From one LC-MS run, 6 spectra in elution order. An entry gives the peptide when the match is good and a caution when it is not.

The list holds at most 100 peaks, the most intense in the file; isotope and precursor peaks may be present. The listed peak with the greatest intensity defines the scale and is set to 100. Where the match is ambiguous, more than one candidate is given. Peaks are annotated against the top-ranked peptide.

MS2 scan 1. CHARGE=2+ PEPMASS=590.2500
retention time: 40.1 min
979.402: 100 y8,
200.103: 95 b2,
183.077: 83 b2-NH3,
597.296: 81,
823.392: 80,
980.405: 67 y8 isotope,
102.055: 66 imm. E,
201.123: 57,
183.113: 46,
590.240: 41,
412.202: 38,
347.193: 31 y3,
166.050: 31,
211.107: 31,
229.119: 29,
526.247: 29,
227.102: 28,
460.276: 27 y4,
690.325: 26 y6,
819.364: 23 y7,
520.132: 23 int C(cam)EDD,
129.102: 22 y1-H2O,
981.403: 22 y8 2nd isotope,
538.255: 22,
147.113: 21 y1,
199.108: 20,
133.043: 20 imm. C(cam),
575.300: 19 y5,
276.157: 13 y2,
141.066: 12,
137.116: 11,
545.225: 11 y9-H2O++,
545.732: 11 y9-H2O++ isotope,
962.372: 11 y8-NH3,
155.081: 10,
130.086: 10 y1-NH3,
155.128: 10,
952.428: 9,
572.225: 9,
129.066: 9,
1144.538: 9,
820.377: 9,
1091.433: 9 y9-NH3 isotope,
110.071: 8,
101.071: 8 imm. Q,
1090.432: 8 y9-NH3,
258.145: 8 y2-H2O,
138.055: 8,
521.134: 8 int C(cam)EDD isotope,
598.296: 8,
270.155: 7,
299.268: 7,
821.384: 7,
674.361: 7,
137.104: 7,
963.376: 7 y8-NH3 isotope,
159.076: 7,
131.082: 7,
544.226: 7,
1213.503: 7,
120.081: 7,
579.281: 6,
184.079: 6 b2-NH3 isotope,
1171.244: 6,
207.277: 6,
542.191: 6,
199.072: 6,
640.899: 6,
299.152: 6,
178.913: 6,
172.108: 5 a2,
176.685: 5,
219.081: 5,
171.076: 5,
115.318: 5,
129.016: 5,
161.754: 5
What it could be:
1. AQC(cam)EDDLAEK via the M+1 peak 90%
Modified residues: carbamidomethylation on C3 | Calculated monoisotopic mass: 1177.4921 Da | Bond coverage: 8 of 9 | Protein match: Aspartyl/asparaginyl beta-hydroxylase (ASPH, Q12797) | Residues: 382-391 | Species: Homo sapiens | Residues whose order the peaks leave open: A1-Q2

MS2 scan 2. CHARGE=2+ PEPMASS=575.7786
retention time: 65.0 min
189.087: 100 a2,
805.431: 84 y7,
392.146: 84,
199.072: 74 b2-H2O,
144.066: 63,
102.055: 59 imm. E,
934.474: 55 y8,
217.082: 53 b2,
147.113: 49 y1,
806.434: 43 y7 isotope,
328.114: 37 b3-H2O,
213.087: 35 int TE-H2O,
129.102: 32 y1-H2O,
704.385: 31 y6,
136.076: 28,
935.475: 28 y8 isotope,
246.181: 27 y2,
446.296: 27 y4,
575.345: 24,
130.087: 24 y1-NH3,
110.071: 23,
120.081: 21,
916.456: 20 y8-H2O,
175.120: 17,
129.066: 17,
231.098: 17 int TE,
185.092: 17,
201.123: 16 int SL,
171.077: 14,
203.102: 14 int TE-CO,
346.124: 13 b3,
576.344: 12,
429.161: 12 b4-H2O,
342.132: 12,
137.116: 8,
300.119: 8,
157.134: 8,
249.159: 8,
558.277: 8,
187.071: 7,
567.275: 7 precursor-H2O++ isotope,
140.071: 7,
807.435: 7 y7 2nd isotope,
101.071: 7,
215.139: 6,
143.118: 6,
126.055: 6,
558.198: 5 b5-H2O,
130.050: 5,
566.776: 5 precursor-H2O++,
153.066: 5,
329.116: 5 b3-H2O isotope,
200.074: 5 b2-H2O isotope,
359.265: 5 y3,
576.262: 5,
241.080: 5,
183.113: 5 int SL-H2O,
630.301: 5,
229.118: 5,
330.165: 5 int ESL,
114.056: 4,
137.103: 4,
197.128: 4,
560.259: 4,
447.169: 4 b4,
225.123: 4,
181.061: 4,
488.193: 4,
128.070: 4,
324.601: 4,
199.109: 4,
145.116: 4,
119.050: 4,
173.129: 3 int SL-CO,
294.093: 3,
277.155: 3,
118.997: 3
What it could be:
1. N(deam)TETEESLVK 99%
Modified residues: deamidation on N1 | Calculated monoisotopic mass: 1149.5401 Da | Bond coverage: 7 of 9 | Protein match: Guanylate kinase (GUK1, Q16774) | Residues: 138-147 | Species: Homo sapiens | Residues whose order the peaks leave open: N1-T2

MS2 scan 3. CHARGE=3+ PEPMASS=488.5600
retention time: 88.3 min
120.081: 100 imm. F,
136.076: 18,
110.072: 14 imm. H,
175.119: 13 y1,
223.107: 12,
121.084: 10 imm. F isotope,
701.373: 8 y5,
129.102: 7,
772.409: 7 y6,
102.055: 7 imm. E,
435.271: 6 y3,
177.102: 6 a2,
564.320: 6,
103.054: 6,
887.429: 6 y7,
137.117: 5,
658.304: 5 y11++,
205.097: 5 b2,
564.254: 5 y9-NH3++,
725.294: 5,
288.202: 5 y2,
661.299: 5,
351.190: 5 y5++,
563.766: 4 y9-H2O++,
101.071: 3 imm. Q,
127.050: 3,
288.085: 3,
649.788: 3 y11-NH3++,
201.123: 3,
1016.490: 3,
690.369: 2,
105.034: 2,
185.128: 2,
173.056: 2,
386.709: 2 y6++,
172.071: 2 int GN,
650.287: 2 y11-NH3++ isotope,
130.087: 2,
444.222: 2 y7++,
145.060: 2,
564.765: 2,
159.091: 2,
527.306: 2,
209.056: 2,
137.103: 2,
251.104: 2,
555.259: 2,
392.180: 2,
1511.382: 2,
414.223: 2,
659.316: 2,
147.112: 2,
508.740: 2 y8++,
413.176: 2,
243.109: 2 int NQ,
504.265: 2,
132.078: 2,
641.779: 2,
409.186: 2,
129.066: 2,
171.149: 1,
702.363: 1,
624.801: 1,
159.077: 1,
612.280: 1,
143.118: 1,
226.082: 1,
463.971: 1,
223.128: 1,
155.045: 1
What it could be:
1. FGNQEDAHEFLR via the M+1 peak 85%
Modified residues: none | Calculated monoisotopic mass: 1461.6637 Da | Bond coverage: 9 of 11 | Protein match: Ubiquitin carboxyl-terminal hydrolase 36 (USP36, Q9P275) | Residues: 203-214 | Species: Homo sapiens | Residues whose order the peaks leave open: N3-Q4, H8-E9

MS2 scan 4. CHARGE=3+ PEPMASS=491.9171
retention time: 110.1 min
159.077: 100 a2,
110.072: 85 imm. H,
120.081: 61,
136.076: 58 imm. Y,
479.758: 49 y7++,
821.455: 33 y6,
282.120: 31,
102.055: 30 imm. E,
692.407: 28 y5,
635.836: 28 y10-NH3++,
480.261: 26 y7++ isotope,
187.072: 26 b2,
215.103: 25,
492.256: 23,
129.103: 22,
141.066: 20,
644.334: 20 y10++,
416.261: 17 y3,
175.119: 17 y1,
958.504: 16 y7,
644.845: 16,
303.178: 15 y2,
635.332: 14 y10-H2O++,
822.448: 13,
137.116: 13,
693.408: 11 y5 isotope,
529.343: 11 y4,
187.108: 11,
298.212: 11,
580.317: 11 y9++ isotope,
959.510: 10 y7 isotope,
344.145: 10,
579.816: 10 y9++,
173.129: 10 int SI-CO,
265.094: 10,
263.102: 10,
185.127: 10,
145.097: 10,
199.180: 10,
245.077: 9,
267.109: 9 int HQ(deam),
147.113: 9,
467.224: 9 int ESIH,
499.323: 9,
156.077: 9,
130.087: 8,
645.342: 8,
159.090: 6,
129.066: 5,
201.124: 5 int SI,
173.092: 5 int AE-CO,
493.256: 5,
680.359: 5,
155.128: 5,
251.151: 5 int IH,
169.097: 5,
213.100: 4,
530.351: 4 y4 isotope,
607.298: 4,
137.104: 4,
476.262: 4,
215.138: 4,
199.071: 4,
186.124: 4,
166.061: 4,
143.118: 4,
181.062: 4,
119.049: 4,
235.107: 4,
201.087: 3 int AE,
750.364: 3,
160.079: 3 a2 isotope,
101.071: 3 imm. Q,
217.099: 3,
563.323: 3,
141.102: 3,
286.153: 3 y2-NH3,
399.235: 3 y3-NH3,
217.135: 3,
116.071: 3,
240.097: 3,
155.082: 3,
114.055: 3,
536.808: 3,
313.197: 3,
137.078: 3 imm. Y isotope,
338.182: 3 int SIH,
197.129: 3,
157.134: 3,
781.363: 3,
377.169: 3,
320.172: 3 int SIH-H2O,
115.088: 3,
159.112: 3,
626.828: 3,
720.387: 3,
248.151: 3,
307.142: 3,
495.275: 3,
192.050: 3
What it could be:
1. DAESIHQ(deam)YLLQR 99%
Modified residues: deamidation on Q7 | Calculated monoisotopic mass: 1472.7260 Da | Bond coverage: 9 of 11 | Protein match: Puromycin-sensitive aminopeptidase (NPEPPS, P55786) | Residues: 901-912 | Species: Homo sapiens | Residues whose order the peaks leave open: D1-A2, S4-I5

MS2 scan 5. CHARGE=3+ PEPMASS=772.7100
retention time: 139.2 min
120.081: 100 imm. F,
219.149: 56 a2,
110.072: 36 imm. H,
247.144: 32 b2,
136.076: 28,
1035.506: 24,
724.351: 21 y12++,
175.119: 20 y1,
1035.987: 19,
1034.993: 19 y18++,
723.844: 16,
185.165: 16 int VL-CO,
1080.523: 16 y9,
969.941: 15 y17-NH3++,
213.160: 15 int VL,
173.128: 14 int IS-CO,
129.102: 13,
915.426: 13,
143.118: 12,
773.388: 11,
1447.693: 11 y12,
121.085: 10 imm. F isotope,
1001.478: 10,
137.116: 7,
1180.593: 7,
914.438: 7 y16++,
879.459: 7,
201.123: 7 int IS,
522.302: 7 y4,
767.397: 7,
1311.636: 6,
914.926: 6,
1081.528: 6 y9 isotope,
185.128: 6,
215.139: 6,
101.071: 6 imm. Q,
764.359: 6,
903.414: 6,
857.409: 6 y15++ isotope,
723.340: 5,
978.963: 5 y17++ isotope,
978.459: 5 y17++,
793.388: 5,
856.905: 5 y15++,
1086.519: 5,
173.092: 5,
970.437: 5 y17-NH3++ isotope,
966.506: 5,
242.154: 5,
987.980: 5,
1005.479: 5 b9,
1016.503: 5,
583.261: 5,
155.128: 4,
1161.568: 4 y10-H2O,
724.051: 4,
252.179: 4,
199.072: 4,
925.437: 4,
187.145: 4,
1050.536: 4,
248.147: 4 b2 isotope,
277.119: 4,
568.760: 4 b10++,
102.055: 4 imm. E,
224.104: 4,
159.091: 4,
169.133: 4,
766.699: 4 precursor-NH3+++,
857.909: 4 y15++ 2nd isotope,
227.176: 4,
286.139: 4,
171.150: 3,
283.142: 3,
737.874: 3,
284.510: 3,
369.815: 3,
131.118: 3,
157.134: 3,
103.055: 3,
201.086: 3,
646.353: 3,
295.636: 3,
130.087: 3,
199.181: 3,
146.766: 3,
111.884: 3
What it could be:
1. FVLQDGAHHMVDSNEISFIR via the M+1 peak 65%
2. FVLQDGAHHMVDSN(deam)EISFIR 20%
Deamidation and a 13C precursor both add about 1 Da.
Protein match: Elongation factor G, mitochondrial (GFM1, Q96RP9) | Residues: 609-628 | Species: Homo sapiens

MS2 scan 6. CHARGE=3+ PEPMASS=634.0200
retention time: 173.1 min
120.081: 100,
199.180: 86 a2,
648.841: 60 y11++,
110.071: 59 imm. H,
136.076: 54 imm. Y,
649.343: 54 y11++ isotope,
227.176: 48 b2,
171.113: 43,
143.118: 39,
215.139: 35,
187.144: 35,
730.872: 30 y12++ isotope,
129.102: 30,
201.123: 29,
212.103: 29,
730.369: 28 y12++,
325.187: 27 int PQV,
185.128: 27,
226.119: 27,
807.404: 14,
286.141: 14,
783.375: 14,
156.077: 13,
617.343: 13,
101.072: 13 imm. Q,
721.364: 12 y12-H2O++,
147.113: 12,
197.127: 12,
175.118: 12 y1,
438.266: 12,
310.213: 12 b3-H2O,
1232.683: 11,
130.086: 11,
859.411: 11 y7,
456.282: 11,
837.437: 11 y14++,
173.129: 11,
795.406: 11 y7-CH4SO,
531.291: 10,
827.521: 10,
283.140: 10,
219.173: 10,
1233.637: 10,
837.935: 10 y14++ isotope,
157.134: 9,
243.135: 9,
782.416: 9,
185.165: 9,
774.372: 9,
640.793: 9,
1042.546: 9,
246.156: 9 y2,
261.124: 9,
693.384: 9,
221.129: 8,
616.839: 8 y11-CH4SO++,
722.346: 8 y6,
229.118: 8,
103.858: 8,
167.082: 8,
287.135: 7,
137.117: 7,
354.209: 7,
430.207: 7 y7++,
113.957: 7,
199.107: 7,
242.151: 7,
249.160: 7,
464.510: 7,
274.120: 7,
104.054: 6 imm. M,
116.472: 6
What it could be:
1. ILTIYPQVLHSLM(ox)EAR 90%
Modified residues: oxidation on M13 | Calculated monoisotopic mass: 1899.0288 Da | Bond coverage: 7 of 15 | Protein match: E3 ubiquitin-protein ligase RNF213 (RNF213, Q63HN8) | Residues: 3831-3846 | Species: Homo sapiens | Residues whose order the peaks leave open: T3-I4, P6-L9, S11-E14

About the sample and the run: Source species: Homo sapiens. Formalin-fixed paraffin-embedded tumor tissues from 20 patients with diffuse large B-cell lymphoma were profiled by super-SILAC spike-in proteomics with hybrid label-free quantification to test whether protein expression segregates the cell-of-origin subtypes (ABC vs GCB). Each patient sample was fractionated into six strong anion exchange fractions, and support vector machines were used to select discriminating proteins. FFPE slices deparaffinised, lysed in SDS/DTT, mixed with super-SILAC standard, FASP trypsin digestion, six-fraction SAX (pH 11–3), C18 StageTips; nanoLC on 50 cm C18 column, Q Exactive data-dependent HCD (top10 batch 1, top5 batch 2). Sample conditions: material: formalin-fixed paraffin-embedded tumor tissue; clinical group: diffuse large B-cell lymphoma; mixed: patient tumor and super-SILAC cell line standard; extract: tryptic peptides, strong anion exchange fractionation. Cleavage enzyme: trypsin. The peptide ions were fragmented by HCD.